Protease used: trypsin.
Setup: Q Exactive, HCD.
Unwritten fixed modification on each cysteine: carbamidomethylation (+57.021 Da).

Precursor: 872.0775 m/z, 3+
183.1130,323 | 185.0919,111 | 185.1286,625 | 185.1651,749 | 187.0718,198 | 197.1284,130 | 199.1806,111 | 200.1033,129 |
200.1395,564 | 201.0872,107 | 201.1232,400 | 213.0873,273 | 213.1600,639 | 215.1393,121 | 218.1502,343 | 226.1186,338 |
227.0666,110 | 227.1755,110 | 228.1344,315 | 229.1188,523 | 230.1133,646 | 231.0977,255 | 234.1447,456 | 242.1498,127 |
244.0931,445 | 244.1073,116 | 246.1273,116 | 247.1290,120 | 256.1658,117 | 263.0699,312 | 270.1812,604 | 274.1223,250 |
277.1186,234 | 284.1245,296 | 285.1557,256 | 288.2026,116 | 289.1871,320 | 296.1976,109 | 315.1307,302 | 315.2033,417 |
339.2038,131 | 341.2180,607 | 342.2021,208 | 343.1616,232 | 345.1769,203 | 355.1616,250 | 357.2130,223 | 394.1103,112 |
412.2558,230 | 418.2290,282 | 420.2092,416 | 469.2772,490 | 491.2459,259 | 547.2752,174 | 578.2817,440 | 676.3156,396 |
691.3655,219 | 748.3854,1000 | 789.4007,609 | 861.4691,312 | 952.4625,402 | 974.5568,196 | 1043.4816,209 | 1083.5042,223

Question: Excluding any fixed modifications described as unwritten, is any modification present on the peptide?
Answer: Affirmative: oxidation on M14.

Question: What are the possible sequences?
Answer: LAATEGWAQDLLDM(+15.99)MYLEEEAAK
Probability: 95%
Other candidates: none in contention

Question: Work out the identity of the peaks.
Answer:
* 185.1286 = b2
* 200.1395 = y2-H2O
* 201.1232 = y2-NH3
* 218.1502 = y2
* 256.1658 = b3
* 289.1871 = y3
* 315.1307 = int. AQD
* 339.2038 = b4-H2O
* 342.2021 = int. DLL
* 357.2130 = b4
* 394.1103 = int. DM(+15.99)M
* 418.2290 = y4
* 547.2752 = y5
* 676.3156 = y6
* 789.4007 = y7
* 952.4625 = y8
* 1043.4816 = b10
* 1083.5042 = y9